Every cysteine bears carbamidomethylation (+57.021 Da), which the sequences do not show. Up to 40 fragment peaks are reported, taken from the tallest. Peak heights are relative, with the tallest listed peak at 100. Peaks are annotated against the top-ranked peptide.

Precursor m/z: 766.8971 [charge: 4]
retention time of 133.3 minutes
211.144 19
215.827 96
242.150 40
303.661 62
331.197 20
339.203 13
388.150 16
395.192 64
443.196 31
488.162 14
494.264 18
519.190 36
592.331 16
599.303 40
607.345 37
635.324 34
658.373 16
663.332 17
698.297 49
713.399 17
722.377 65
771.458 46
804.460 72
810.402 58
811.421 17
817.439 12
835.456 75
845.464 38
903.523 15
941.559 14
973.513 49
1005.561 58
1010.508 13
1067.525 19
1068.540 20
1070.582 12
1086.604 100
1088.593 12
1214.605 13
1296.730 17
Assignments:
395.192	y3+
494.264	y4+
607.345	y5+
722.377	y6+
835.456	y7+
1005.561	y9+
242.150	b2+
635.324	b6+
845.464	b8+
973.513	b9+
1086.604	b10+
592.331	b11++
1296.730	b12+
331.197	y3-CH4SO+
658.373	y6-CH4SO+
771.458	y7-CH4SO+
817.439	y7-H2O+
941.559	y9-CH4SO+
211.144	int(PI)
339.203	int(PIQ)
Peptide matches:
1. LQANAHPIQLPIGAEDDFEGIIDLVTM(+15.99)K	probable, 90%
PTMs: oxidation on M27
Monoisotopic mass: 3063.5587 Da
Precursor error: +0.2 ppm
Intensity explained: 54%
Species: Streptococcus mutans

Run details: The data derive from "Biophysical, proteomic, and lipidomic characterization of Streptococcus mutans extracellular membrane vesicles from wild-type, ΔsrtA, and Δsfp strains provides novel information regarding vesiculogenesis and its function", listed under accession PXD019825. The sample analysed here came from Streptococcus mutans serotype C. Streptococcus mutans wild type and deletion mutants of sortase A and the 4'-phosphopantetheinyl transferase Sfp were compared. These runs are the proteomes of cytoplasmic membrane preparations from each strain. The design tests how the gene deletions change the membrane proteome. Experimental condition: material: cytoplasmic membrane; medium: Terleckyj defined medium; genotype: wild type. The protein sample was treated with trypsin for digestion. Acquired on Q Exactive HF.